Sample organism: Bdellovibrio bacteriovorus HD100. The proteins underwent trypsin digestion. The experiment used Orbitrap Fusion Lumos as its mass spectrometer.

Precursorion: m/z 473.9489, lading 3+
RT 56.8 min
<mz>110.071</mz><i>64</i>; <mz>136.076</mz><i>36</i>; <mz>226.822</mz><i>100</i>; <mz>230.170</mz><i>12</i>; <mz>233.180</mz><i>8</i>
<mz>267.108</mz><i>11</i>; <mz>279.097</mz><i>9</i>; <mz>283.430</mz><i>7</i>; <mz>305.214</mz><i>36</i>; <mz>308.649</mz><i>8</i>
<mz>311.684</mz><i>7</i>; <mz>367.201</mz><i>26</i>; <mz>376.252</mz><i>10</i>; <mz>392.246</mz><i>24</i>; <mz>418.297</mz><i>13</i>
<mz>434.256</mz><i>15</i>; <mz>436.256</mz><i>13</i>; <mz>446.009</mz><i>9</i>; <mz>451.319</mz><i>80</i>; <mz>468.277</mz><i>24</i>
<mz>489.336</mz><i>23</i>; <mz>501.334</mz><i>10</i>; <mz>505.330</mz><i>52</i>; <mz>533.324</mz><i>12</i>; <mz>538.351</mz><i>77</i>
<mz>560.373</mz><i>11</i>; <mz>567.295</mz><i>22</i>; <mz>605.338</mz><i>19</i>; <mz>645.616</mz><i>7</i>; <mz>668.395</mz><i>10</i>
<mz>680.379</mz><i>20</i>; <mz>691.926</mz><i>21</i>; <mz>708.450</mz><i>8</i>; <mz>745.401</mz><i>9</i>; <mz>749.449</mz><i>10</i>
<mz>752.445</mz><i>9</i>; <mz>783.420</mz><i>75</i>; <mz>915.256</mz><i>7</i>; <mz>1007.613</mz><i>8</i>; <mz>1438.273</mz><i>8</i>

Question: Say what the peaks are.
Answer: imm(Y) 136.076; int. YD 279.097; tag ion 305.214; b1 392.246; y1 451.319; precursor-17^3 468.277; b2 505.330; y2 538.351; b3 668.395; y4 752.445; b4 783.420

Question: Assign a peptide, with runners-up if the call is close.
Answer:
1. (tmtpro)-SIYDVSK(tmtpro) [almost certain]